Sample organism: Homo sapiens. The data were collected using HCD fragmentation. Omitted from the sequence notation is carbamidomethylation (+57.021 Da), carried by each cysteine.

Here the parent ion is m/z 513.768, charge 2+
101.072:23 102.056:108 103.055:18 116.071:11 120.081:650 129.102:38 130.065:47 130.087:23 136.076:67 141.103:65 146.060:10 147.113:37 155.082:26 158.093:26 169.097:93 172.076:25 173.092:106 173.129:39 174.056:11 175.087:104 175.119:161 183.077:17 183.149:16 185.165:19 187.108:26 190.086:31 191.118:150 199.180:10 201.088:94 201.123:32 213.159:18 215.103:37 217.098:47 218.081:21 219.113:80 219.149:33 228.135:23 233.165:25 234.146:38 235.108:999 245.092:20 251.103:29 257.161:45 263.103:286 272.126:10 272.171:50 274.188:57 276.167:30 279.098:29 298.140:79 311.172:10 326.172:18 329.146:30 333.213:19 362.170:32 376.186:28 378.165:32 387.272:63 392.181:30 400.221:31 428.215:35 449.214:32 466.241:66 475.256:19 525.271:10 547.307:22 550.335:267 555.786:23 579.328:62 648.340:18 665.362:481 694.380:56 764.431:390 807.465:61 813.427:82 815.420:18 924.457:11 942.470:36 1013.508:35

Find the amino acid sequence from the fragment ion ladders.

Precursor neutral mass is 1025.521 Da (m/z 513.768, charge state 2+).

y ladder from the C-terminus, baseline water + proton = 19.018:
y1 175.119: +156.101 = R
y2 274.188: +99.069 = V
y3 387.272: +113.084 = L/I
y4 550.335: +163.063 = Y
y5 665.362: +115.027 = a mass that would fit D
y6 764.431: +99.069 = V
From the last y ion up to MH+: 262.10 = a mass that would fit D + F, or M + M

Series: b; read from: N-terminus; start: a proton (1.007):
b2 263.103: +262.096 = a mass that would fit D + F, or M + M
b3 362.170: +99.067 = V

Sequence with mass gaps: {262.096}V{115.027}YLVR. Each L may be isoleucine.

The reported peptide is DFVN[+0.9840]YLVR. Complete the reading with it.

262.096: DF, 262.095 by calculation
115.027: N[+0.9840], 115.027 by calculation
The whole peptide comes to 1025.518 Da, against 1025.521 measured.

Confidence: 0.99
Labelled peaks: y1 at 175.119, y2 at 274.188, y3 at 387.272, y4 at 550.335, y5 at 665.362, y6 at 764.431, b2 at 263.103, b3 at 362.170, y1-17 at 158.093, y2-17 at 257.161, y5-17 at 648.340, b2-18 at 245.092, a2 at 235.108, internal-LV-28 at 185.165, internal-VN[+0.9840]-28 at 187.108, internal-LV at 213.159, internal-VN[+0.9840] at 215.103, internal-N[+0.9840]Y-28 at 251.103, internal-N[+0.9840]Y at 279.098, internal-VN[+0.9840]Y at 378.165, internal-N[+0.9840]YL at 392.181, imm(F) at 120.081, imm(Y) at 136.076